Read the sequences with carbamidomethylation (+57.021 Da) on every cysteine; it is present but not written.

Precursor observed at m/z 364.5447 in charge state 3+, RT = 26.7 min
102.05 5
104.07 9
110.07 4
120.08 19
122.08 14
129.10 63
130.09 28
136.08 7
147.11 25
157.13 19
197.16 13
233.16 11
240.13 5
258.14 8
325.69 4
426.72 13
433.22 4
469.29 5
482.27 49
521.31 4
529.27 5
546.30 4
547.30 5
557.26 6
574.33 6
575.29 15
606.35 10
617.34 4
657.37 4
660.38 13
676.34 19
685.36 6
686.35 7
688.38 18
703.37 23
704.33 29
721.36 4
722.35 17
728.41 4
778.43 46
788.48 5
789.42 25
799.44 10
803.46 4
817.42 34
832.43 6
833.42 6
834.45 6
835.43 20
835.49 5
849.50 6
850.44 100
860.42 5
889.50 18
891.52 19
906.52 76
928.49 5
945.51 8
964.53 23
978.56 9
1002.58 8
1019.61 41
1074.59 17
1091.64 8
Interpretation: KLFERAAEK (confidence 99%)
Precursor mass error: -1.1 ppm | Intensity explained: 38% | Bond coverage: 5 of 8 | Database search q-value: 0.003 | Protein: Cyclin-F (CCNF, P41002) | Position in protein: 89-97 | Species: Homo sapiens | Observed mass: 1090.612 Da | Stretches of unproven order: R5-E8
Fragment matches: 147.11 y1, 574.33 y5, 703.37 y6, 850.44 y7, 482.27 y8(2+), 945.51 b8, 129.10 y1-H2O, 130.09 y1-NH3, 258.14 y2-H2O, 685.36 y6-H2O, 686.35 y6-NH3, 832.43 y7-H2O, 833.42 y7-NH3, 657.37 b5-NH3, 728.41 b6-NH3, 799.44 b7-NH3, 928.49 b8-NH3, 433.22 int FER, 546.30 int LFER, 102.05 imm. E, 120.08 imm. F

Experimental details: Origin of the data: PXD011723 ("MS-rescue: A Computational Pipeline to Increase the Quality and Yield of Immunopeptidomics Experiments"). Sample origin: Homo sapiens. Immunopeptidomics of the Jurkat T-cell leukemia line, in which HLA class I peptides were isolated after cell lysis with different detergents at concentrations above or below their critical micelle concentration. The data serve to test a computational pipeline that refines peptide-spectrum assignment using the HLA allele binding specificities of the cell line. Sample conditions: strain: Jurkat; material: cells; health: T-cell acute lymphoblastic leukemia; treatment: lysis with sodium deoxycholate; dose: 0.25% (w/v); extract: HLA class I immunoprecipitation (W6/32); fraction: pooled odd fractions. The samples were not digested with a protease. Run on Orbitrap Fusion Lumos.